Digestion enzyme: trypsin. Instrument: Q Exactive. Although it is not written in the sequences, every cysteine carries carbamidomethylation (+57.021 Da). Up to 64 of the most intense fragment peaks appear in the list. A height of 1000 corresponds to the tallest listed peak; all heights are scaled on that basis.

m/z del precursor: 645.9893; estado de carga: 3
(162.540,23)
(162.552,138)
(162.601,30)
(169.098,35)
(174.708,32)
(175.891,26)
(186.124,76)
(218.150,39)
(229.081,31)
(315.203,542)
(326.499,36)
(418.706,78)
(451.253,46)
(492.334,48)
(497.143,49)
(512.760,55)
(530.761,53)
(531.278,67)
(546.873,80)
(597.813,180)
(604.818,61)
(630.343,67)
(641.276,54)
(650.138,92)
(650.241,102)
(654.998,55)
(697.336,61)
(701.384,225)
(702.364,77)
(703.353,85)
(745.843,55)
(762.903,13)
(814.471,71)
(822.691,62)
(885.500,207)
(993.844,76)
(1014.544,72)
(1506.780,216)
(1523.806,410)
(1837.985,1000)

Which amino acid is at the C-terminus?
It is lysine (K).

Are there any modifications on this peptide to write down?
Yes, specifically phosphorylation on S5.

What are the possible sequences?
GKEGS(ph)QQKQALAVTDPAK
Certainty: confident
Not ruled out: none in contention

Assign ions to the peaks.
218.150 -> y2, 315.203 -> y3, 531.278 -> y5, 630.343 -> y6, 701.384 -> y7, 814.471 -> y8, 885.500 -> y9, 186.124 -> b2, 703.353 -> b13(2+), 169.098 -> b2-NH3, 697.336 -> b7-H3PO4, 512.760 -> b10-H3PO4(2+), 604.818 -> b12-H3PO4(2+)